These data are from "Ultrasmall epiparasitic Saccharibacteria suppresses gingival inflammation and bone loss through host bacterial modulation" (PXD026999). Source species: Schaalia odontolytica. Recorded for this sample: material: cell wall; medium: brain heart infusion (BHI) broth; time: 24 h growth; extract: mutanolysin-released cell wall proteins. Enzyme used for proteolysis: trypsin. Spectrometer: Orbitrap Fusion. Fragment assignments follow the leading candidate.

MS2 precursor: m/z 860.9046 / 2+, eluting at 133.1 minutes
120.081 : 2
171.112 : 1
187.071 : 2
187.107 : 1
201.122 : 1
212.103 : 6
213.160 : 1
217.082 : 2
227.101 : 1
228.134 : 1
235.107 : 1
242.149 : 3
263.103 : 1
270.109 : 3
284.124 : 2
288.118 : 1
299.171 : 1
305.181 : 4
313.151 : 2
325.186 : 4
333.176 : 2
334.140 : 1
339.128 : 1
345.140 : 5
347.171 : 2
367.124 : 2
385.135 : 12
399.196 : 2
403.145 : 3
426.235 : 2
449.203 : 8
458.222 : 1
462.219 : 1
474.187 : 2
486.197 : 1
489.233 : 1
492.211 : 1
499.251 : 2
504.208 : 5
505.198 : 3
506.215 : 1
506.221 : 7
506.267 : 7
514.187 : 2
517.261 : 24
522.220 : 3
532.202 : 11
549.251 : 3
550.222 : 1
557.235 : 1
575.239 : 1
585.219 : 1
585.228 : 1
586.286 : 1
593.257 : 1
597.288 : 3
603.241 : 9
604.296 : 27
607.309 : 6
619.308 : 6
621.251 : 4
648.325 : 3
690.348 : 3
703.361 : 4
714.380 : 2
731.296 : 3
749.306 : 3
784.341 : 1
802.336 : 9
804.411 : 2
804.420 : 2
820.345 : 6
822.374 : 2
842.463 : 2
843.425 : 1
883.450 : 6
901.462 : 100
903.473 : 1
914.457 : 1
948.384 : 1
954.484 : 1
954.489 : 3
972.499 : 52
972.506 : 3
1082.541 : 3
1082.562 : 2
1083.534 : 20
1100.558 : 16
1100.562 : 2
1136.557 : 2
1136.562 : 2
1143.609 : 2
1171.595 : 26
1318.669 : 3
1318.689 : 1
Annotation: {"y9": 901.462, "y10": 972.499, "y6": 604.296, "y12": 1171.595, "y5": 517.261, "y11-NH3": 1083.534, "y11": 1100.558, "b4-H2O": 385.135, "b5-H2O": 532.202, "b6-H2O": 603.241, "b8-H2O": 802.336, "y9-H2O": 883.450, "b8": 820.345, "y7": 703.361, "y3": 305.181, "b6": 621.251, "int PTVSPD": 597.288, "b7-H2O": 731.296, "b4": 403.145, "y11-H2O": 1082.541, "b3-H2O": 270.109, "b7": 749.306, "y13": 1318.669, "y10-H2O": 954.489, "imm F": 120.081, "y5-H2O": 499.251, "int TD": 217.082, "y8": 804.411, "b2": 187.071, "int FAQ": 347.171, "int DF": 263.103, "int VS": 187.107, "int DFA": 334.140, "int TV": 201.122, "y6-H2O": 586.286, "a6": 593.257, "b3": 288.118, "int DF-CO": 235.107}
Suggested sequence: EGTDFAQAPTVSPDGTK (confidence 0.99)
Elemental formula: C73H113N19O29 | Theoretical neutral mass: 1719.7952 Da | Explained intensity: 74% | Bond coverage: 12 of 16 | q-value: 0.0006 | Precursor neutral mass: 1719.795 Da | Termini: one end was not made by the enzyme